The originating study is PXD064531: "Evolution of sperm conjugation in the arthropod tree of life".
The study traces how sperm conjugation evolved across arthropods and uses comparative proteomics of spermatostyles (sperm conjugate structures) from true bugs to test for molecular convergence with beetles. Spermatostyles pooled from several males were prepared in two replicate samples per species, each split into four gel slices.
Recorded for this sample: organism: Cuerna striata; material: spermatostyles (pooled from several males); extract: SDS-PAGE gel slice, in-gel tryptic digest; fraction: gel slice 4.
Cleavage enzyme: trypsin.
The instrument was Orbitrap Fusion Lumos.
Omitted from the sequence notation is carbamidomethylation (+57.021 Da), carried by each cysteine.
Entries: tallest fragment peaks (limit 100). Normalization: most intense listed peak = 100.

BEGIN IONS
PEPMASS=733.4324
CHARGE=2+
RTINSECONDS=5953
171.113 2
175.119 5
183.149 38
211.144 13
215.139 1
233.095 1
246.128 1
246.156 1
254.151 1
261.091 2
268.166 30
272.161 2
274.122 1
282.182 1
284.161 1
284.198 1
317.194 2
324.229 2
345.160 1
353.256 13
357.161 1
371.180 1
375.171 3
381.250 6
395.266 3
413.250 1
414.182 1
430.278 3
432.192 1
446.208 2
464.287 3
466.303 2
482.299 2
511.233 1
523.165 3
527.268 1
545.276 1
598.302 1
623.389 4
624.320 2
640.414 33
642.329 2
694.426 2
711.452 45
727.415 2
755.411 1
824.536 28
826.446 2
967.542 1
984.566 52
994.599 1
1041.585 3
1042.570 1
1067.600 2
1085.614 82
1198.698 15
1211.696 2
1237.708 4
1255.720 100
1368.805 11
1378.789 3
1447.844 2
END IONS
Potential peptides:
1) PIGLTCIAPILAAR (99%)
Theoretical neutral mass: 1464.8487 Da | Mass error: +1.1 ppm | Intensity explained: 95% | Order taken from the database: P9-I10
Peaks accounted for: 175.119 is y1; 246.156 is y2; 317.194 is y3; 430.278 is y4; 640.414 is y6; 711.452 is y7; 824.536 is y8; 984.566 is y9; 1085.614 is y10; 1198.698 is y11; 1255.720 is y12; 1368.805 is y13; 211.144 is b2; 268.166 is b3; 381.250 is b4; 482.299 is b5; 642.329 is b6; 755.411 is b7; 826.446 is b8; 413.250 is y4-NH3; 623.389 is y6-NH3; 694.426 is y7-NH3; 967.542 is y9-NH3; 1067.600 is y10-H2O; 1237.708 is y12-H2O; 464.287 is b5-H2O; 624.320 is b6-H2O; 183.149 is a2; 353.256 is a4; 727.415 is a7; 171.113 is IG internal; 215.139 is LT internal; 246.128 is CI-CO internal; 254.151 is GLT-H2O internal; 272.161 is GLT internal; 274.122 is CI internal; 282.182 is IAP internal; 284.198 is IGL internal; 324.229 is PIL internal; 345.160 is CIA internal; 357.161 is LTC-H2O internal; 375.171 is LTC internal; 395.266 is IAPI internal; 432.192 is GLTC internal; 446.208 is TCIA internal; 466.303 is PILAA internal